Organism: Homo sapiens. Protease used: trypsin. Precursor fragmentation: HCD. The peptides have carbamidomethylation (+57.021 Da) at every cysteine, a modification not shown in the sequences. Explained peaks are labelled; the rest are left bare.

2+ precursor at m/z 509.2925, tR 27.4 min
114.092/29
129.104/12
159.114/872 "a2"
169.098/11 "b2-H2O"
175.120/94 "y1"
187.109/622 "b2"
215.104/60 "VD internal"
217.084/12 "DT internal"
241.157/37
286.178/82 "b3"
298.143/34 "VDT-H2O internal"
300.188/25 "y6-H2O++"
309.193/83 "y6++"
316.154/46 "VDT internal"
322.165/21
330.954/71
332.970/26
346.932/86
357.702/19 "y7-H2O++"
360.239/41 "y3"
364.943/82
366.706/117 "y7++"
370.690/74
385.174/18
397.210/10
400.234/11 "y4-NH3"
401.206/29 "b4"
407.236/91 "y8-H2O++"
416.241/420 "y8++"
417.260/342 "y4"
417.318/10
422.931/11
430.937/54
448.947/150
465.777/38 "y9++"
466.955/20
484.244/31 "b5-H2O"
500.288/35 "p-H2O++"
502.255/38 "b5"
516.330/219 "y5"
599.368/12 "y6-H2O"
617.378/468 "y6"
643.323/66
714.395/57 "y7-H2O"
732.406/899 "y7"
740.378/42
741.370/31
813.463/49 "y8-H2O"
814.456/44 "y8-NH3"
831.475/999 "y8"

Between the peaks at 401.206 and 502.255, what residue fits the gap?
Here the gap is 101.049, a match for threonine (T) with its residue mass of 101.048.

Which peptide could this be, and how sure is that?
{"SVVDTVGGKR": "99%"}